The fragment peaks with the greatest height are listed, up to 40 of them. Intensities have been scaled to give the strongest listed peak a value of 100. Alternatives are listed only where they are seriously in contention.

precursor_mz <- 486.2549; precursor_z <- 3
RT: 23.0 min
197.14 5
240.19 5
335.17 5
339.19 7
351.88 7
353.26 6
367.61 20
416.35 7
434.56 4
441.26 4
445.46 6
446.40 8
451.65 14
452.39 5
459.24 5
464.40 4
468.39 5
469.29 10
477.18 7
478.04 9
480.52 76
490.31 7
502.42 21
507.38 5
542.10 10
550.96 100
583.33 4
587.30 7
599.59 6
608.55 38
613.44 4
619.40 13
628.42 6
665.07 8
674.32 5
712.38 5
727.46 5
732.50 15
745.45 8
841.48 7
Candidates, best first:
#1 QLDPTAETAAQRR, 0.99
Mods: none; Formula: C59H101N21O22; Monoisotopic mass: 1455.7430 Da; Mass error: -0.1 ppm; Matched intensity: 66%; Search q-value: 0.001
Peak annotations:
* 459.24 = y3
* 351.88 = y6++
* 416.35 = y7++
* 451.65 = y8++
* 502.42 = y9++
* 550.96 = y10++
* 367.61 = y10+++
* 608.55 = y11++
* 665.07 = y12++
* 464.40 = b9++
* 441.26 = y3-H2O
* 583.33 = y5-H2O
* 339.19 = b3-H2O
* 542.10 = y10-H2O++ or y10-NH3++
* 480.52 = precursor-H2O+++

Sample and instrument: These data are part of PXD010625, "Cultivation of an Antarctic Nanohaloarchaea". The sample: run type: fraction series; organism: Candidatus Nanohaloarchaeum antarcticus with Halorubrum lacusprofundi (enrichment co-culture); material: cells (whole cell protein extract); extract: SDS-PAGE gel slice, in-gel trypsin digest; fraction: gel slice 95-175 kDa. For digestion, trypsin was used. Instrument: Orbitrap Fusion Lumos. The fragment scans are low resolution (about ±0.5 m/z).